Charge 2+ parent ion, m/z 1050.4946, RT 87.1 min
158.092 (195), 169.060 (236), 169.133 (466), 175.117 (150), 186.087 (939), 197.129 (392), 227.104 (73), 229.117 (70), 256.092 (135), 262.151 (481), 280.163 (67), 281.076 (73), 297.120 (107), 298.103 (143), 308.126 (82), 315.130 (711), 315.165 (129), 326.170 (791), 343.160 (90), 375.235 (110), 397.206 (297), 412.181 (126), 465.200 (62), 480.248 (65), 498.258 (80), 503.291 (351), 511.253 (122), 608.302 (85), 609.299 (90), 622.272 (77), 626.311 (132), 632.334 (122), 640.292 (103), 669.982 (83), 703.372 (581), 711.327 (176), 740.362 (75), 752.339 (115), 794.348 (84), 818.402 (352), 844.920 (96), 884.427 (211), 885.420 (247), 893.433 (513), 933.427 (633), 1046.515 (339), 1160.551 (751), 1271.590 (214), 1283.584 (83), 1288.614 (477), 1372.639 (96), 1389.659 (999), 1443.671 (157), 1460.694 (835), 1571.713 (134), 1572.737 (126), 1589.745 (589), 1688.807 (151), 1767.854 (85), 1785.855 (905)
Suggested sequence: NAEPVEATQNLDDAEQISR [high, 99%]
Modifications: none
Chemical formula: C85H138N26O36
Calculated mass: 2098.9767 Da
Intensity explained: 89%
Precursor neutral mass: 2098.975 Da
Peak labels: y12 at 1389.659; b2 at 186.087; y16 at 1785.855; y13 at 1460.694; internal-EPV at 326.170; y10 at 1160.551; b3 at 315.130; y8 at 933.427; y14 at 1589.745; y6 at 703.372; y16^2 at 893.433; y2 at 262.151; y11 at 1288.614; internal-PV-CO at 169.133; internal-PV at 197.129; y7 at 818.402; y4 at 503.291; y9 at 1046.515; internal-AEPV at 397.206; b2-NH3 at 169.060; y11-NH3 at 1271.590; y16-H2O^2 at 884.427; a2 at 158.092; b7 at 711.327; y13-NH3 at 1443.671; y15 at 1688.807; y1 at 175.117; b3-NH3 at 298.103; y14-H2O at 1571.713; internal-PVEATQ at 626.311; b4 at 412.181; b5 at 511.253; y5 at 632.334; y3 at 375.235; b3-H2O at 297.120; b6 at 640.292; y12-NH3 at 1372.639; internal-NLD at 343.160; y16-H2O at 1767.854; internal-PVEAT at 498.258; internal-EP at 227.104; internal-VE at 229.117

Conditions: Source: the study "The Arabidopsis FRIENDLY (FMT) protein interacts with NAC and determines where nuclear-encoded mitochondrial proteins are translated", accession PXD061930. Sample source (organism): Arabidopsis thaliana. Seedlings grown 8 days in liquid medium, labelled 6 h with 100 µM biotin (optionally 1 h cycloheximide pre-treatment); streptavidin purification of biotinylated proteins, on-bead trypsin digestion; EASY-nLC 1000 with Q Exactive Plus. Proteolysis was carried out with trypsin. Data were collected on Q Exactive Plus.